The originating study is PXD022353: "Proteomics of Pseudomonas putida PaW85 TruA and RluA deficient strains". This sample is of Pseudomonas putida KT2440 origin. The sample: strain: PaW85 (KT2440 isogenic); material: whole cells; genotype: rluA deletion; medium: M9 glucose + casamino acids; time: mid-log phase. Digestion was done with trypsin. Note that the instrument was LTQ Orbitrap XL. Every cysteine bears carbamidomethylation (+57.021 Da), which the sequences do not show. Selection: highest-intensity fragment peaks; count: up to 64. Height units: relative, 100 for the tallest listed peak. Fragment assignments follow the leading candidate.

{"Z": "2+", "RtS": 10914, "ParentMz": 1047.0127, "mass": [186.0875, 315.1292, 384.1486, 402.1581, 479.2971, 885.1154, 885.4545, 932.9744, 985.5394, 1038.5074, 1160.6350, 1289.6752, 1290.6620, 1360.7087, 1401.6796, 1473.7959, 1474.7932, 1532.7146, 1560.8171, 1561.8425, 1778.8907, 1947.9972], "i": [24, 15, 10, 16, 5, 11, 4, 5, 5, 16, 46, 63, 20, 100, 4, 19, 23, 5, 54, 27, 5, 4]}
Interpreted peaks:
479.2971,y4
1160.6350,y11
1289.6752,y12 +E
1360.7087,y13 +A
1473.7959,y14 +L
1560.8171,y15 +S
1778.8907,y17 +SM
186.0875,b2 +NA
315.1292,b3 +E
402.1581,b4 +S
384.1486,b4-H2O
1038.5074,p-NH3^2
1474.7932,y14 M+1
Suggested sequence: NAESMSLAEIEN(-nh3)GIATFGKK (unlikely)